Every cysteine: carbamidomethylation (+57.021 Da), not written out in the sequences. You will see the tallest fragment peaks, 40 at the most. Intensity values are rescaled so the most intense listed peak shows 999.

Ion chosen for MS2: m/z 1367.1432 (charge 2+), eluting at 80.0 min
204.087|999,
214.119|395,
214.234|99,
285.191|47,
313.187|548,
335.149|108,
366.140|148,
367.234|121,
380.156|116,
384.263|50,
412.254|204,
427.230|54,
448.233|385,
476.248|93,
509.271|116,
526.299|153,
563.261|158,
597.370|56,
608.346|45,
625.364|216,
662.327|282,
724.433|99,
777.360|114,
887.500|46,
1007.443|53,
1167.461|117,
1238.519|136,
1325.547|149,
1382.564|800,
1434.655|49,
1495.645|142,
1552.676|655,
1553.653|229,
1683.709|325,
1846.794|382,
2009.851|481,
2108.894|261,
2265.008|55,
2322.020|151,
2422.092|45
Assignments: y2 +CR = 335.149, y3 +I = 448.233, y4 +D = 563.261, y5 +V = 662.327, y6 +D = 777.360, y8 +TE = 1007.443, y9 +C = 1167.461, y10 +A = 1238.519, y11 +S = 1325.547, y12 +G = 1382.564, y13 +I = 1495.645, y14 +G = 1552.676, y15 +M = 1683.709, y16 +Y = 1846.794, y17 +Y = 2009.851, y18 +V = 2108.894, y20 +GV = 2265.008, y21 +G = 2322.020, b2 +NV = 214.119, b3 +V = 313.187, b4 +V = 412.254, b6 +GG = 526.299, b7 +V = 625.364, b8 +V = 724.433, b9 +Y = 887.500, b6-NH3 = 509.271, b7-NH3 = 608.346, a3 = 285.191, a4 = 384.263, a7 = 597.370
Rank 1: NVVVGGVVYYMGIGSACTEDVDICR
Posterior probability: 99%
Modified residues: only the fixed ones | Formula: C116H185N31O39S3 | Calculated monoisotopic mass: 2732.2608 Da | Precursor error: +4.0 ppm | Backbone bonds with an ion: 21 of 24 | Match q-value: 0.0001 | From protein: Apple domain-containing protein (DPMN_062230, A0A9D4C9F4) | Protein positions: 168-192 | Organism: Dreissena polymorpha | Observed mass: 2732.272 Da | Order taken from the database: N1-V2, T18-E19, C24-R25

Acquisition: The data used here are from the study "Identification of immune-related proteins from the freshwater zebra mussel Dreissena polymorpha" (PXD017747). The specimen is from Dreissena polymorpha. Proteins were digested with trypsin. Instrument: Q Exactive HF.